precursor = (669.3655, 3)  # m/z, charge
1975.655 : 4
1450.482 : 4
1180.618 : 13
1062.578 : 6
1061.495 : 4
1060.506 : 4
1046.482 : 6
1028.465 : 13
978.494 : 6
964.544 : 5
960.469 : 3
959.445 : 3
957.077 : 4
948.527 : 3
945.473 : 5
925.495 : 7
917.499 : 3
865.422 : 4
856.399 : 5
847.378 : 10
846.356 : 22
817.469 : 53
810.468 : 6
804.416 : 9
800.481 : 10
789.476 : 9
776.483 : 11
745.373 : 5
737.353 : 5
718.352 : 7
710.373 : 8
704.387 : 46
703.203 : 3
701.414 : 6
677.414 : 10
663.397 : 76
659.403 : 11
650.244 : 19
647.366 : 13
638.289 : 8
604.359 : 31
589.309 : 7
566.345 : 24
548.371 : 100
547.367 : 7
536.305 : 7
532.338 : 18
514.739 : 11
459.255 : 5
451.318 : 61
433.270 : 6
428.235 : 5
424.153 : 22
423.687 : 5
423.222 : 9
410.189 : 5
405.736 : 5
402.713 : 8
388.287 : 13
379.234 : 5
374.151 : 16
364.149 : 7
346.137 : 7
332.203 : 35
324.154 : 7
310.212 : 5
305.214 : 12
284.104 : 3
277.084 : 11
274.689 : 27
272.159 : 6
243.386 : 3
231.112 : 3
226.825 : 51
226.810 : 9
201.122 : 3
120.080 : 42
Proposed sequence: M[+15.9949]EFPEPVISIAVEPK[+304.2071] - 0.99
Mods: oxidation on M1 and a TMTpro tag on K15
Chemical formula: C86[13C]7H149N17[15N]2O27S
Theoretical neutral mass: 2005.0767 Da
Precursor error: -1.0 ppm
Explained intensity: 36%
Bond coverage: 9 of 14
Order not fixed by the main ion series: M1-E2, P4-E5, P6-I8, I10-A11
Fragment annotation:
imm(F): 120.080
SIA internal: 272.159
y2(2+): 274.689
b2: 277.084
cleaved tag: 305.214
PVI internal: 310.212
PEP internal: 324.154
PEPV internal: 423.222
b3: 424.153
y1: 451.318
PEPVI internal: 536.305
y2: 548.371
b5: 650.244
y3-H2O: 659.403
y3: 677.414
y4: 776.483
b8: 959.445
b9-H2O: 1028.465
b9: 1046.482

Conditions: Proteins were cut into peptides with trypsin. Instrument for these spectra: Orbitrap Fusion Lumos.